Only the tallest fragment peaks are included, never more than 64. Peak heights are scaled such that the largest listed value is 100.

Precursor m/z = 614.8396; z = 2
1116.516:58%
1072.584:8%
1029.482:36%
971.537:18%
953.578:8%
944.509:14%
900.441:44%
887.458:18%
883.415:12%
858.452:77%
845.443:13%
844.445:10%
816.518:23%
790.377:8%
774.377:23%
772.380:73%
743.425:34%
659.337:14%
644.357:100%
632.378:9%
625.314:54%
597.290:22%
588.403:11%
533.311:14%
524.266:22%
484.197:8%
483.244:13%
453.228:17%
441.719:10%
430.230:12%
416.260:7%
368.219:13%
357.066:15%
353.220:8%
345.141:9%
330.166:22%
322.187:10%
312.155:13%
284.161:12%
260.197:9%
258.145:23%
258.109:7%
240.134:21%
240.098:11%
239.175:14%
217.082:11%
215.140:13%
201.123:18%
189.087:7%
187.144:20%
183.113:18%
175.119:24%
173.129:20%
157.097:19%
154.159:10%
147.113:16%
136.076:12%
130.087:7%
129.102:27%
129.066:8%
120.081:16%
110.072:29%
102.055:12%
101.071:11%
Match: GVTIDVPAMVAR
Estimated confidence: secure
Modified residues: none; Molecular formula: C53H93N15O16S; Theoretical neutral mass: 1227.6645 Da; Mass error: +0.1 ppm; Matched intensity: 31%; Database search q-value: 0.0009
Interpreted peaks: 644.357 = y6, 858.452 = y8, 743.425 = y7, 129.102 = a2, 175.119 = y1, 258.145 = b3, 330.166 = internal-TID, 240.134 = b3-H2O, 157.097 = b2, 971.537 = y9, 312.155 = internal-DVP, 1072.584 = y10, 353.220 = b4-H2O

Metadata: Enzyme used for proteolysis: trypsin. The peak lists were processed by MaxQuant, which moves fragments of known charge to their 1+ m/z.